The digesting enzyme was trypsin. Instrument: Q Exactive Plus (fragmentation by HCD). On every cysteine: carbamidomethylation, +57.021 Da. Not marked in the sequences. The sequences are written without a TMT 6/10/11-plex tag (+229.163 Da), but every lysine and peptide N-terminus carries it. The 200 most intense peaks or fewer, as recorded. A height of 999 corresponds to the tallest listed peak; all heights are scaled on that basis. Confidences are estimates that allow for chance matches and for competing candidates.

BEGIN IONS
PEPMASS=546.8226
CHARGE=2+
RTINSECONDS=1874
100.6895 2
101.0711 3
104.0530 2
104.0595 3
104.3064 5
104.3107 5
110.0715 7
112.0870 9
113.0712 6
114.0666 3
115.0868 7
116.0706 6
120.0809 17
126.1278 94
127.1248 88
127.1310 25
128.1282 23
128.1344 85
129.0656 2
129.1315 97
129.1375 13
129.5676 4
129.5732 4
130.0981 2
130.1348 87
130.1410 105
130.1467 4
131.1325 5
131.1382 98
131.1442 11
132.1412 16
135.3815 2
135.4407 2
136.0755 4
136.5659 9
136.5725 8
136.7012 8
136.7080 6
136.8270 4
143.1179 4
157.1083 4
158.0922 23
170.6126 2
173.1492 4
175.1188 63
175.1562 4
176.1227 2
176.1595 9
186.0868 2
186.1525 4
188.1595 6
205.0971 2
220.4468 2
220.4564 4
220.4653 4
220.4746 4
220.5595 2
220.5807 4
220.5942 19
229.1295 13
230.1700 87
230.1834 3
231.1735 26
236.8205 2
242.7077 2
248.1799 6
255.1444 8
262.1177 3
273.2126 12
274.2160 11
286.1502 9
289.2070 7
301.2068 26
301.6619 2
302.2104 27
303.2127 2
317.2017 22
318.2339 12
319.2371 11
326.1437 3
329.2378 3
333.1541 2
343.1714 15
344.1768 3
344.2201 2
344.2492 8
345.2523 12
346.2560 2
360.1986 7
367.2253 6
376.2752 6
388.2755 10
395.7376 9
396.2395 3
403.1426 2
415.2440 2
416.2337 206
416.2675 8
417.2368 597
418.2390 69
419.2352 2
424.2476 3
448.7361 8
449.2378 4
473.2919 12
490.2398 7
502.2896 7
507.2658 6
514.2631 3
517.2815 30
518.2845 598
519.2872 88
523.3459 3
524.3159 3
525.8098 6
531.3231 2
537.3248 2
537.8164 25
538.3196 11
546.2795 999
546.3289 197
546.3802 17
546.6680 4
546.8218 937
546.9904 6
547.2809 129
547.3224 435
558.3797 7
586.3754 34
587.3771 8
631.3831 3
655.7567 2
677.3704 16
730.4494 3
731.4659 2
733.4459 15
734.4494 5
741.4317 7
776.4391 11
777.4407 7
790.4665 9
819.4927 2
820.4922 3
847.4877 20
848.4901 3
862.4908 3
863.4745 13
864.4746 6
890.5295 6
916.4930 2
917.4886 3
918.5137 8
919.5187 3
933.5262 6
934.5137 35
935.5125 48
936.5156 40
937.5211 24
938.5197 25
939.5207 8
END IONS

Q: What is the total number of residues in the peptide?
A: 9 amino acid residues.

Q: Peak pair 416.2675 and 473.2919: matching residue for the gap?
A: Observed 57.0244, residue mass 57.0215, matched to glycine (G).

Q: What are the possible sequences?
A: SVGLFGGAR - 99%

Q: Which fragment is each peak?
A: 112.0870 Imm-R-NH3, 120.0809 Imm-F, 126.1278 reporter ion, 127.1248 reporter ion, 127.1310 reporter ion, 128.1282 reporter ion, 128.1344 reporter ion, 129.1315 reporter ion, 129.1375 reporter ion, 130.1348 reporter ion, 130.1410 reporter ion, 130.1467 reporter ion, 131.1325 reporter ion, 131.1382 reporter ion, 131.1442 reporter ion, 132.1412 reporter ion isotope, 157.1083 y1-H2O, 158.0922 y1-NH3, 175.1188 y1, 176.1227 y1 isotope, 229.1295 y2-NH3, 230.1700 intact tag, 231.1735 intact tag isotope, 286.1502 y3-NH3, 289.2070 a1, 317.2017 b1, 343.1714 y4-NH3, 344.1768 y4-NH3 isotope, 360.1986 y4, 388.2755 a2, 416.2675 b2, 473.2919 b3, 490.2398 y5-NH3, 507.2658 y5, 537.8164 parent-H2O++, 538.3196 parent-H2O++ isotope, 546.8218 parent++, 547.3224 parent++ isotope, 558.3797 a4, 586.3754 b4, 587.3771 b4 isotope, 677.3704 y7, 733.4459 b5, 734.4494 b5 isotope, 776.4391 y8, 777.4407 y8 isotope, 790.4665 b6, 819.4927 a7, 847.4877 b7, 848.4901 b7 isotope, 890.5295 a8, 918.5137 b8, 919.5187 b8 isotope